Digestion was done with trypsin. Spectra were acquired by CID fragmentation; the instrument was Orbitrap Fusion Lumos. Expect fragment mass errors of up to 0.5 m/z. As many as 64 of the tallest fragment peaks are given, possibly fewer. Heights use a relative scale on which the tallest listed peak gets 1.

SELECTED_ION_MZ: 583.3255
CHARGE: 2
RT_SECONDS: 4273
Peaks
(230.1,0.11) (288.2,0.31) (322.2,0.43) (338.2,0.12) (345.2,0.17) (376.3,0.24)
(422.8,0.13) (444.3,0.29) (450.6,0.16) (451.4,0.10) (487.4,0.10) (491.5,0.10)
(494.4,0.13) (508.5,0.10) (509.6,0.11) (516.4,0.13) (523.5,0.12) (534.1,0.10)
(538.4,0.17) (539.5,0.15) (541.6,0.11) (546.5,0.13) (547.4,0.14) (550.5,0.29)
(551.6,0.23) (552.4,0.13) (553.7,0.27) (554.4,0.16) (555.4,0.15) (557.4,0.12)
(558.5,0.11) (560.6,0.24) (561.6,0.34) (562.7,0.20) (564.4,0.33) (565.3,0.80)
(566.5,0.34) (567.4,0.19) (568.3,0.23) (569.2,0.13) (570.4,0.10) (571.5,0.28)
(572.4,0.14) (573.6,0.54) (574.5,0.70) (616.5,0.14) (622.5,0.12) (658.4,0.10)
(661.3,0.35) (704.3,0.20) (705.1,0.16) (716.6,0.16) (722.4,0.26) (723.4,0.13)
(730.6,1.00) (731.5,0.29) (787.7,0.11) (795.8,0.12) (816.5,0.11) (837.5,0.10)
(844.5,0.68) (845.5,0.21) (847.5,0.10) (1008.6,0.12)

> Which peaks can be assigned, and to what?
y2 = 322.2; y4 = 508.5; y6 = 722.4; y7 = 837.5; b2 = 444.3; b3 = 557.4; b4 = 658.4; b6 = 844.5; parent-H2O++ = 574.5; y6 M+1 = 723.4; b6 M+1 = 845.5

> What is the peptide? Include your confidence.
(+229.16)-VDLTGEFR
P(correct): 99%

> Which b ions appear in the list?
b2, b3, b4 and b6.

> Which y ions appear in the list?
y2, y4, y6 and y7.

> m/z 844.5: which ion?
The peak at m/z 844.5 is b6: the first 6 residues (VDLTGE), charge 1+.